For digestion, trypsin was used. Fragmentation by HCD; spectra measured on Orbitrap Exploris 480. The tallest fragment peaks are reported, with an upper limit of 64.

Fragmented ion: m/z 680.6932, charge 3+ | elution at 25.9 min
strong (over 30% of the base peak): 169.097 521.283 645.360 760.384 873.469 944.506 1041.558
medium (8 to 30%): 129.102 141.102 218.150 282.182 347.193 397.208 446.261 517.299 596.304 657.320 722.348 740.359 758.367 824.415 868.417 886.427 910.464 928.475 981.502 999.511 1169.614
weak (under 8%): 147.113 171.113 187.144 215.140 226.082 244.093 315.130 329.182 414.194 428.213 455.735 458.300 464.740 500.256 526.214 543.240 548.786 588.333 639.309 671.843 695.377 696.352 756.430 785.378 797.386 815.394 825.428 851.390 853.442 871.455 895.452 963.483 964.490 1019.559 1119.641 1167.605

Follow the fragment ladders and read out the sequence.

Precursor record: m/z 680.6932 | charge 3+ | neutral mass 2039.058 Da.

y ions read from the C-terminal end; the starting point is water plus a proton (19.018):
y1 147.113: +128.095 = K
y2 218.150: +71.037 = A
y3 347.193: +129.043 = E
y4 446.261: +99.068 = V
y5 517.299: +71.038 = A
y6 588.333: +71.034 = A
y7 645.360: +57.027 = G
y8 760.384: +115.024 = D
y9 873.469: +113.085 = L/I
y10 944.506: +71.037 = A
y11 1041.558: +97.052 = P
y 1169.614: +128.056 = maybe Q, or A + G; order not shown
What is left from the last y ion to MH+: 870.45 = a stretch that the mass alone does not identify

b ladder (N-terminus first), start = proton (1.007):
b2 244.093: +243.086 = maybe D + Q, or E + N, or G + W; order not shown
b 657.320: +413.227 = a stretch that the mass alone does not identify
b 758.367: +101.047 = T
b 871.455: +113.088 = L/I
b 928.475: +57.020 = G
b 999.511: +71.036 = A
b 1167.605: +168.094 = maybe A + P; order not shown

Reading, N- to C-terminus: [243.086 Da][413.227 Da]TLGAPALDGAAVEAK (unresolved stretches are given as masses). L = Leu or Ile.

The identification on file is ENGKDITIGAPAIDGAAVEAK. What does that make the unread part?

EN weighs 243.086, for the gap of 243.086.
GKDI weighs 413.227, for the gap of 413.227.
Peptide mass: 2039.053 Da (calculated).

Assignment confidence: firm
Ion assignments: 521.283 y11(2+); 760.384 y8; 1041.558 y11; 873.469 y9; 169.097 internal AP; 645.360 y7; 944.506 y10; 999.511 b10; 141.102 internal AP-CO; 397.208 internal PAID; 129.102 y1-H2O; 740.359 b7-H2O; 218.150 y2; 981.502 b10-H2O; 758.367 b7; 282.182 internal PAI; 928.475 b9; 517.299 y5; 1169.614 y13; 347.193 y3; 446.261 y4; 910.464 b9-H2O; 657.320 b6; 455.735 b9-H2O(2+); 147.113 y1; 853.442 b8-H2O; 871.455 b8; 329.182 y3-H2O; 464.740 b9(2+); 187.144 internal IT-CO; 588.333 y6; 315.130 internal DGAA; 639.309 b6-H2O; 215.140 internal IT; 1167.605 b12; 500.256 b10(2+); 226.082 b2-H2O; 244.093 b2; 548.786 b11(2+); 171.113 internal IG